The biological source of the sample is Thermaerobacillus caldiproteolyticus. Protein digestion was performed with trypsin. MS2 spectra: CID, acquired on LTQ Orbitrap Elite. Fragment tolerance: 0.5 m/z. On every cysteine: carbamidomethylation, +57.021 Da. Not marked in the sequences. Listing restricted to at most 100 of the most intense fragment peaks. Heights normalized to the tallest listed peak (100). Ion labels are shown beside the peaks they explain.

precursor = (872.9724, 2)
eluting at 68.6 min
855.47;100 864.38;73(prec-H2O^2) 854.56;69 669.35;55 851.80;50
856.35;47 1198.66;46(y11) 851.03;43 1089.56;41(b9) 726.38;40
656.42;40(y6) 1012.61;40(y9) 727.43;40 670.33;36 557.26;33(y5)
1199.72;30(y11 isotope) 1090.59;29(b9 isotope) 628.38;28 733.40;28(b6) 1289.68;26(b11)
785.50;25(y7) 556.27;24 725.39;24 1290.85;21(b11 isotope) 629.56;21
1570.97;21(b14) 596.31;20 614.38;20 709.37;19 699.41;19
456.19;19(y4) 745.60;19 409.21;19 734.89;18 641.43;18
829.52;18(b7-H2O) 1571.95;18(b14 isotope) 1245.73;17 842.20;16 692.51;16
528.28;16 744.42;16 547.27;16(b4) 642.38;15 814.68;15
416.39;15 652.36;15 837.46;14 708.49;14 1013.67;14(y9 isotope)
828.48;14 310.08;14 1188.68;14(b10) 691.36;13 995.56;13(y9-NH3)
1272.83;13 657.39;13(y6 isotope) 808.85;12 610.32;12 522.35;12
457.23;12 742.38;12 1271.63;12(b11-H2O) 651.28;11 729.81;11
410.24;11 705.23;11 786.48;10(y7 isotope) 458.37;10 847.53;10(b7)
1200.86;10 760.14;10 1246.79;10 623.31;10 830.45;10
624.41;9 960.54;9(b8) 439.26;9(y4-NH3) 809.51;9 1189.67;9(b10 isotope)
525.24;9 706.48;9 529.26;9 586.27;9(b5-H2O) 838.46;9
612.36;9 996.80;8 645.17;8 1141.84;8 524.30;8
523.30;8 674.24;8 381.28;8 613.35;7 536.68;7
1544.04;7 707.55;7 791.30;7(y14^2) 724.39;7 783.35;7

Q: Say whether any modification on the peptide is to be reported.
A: No, nothing to report.

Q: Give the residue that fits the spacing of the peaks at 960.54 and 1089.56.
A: The step is 129.02; glutamate (E) has residue mass 129.04 and matches it.

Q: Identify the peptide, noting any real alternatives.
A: YNIRGENIEVTPALR, 99%

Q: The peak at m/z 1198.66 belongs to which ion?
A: Ion y11 is the peak at m/z 1198.66: the last 11 residues (GENIEVTPALR), charge 1+.

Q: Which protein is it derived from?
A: Ribosome hibernation promoting factor (hpf, A0A7V9Z5W7), residues 3 to 17.

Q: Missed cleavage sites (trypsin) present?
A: Missed sites: 1, after R4.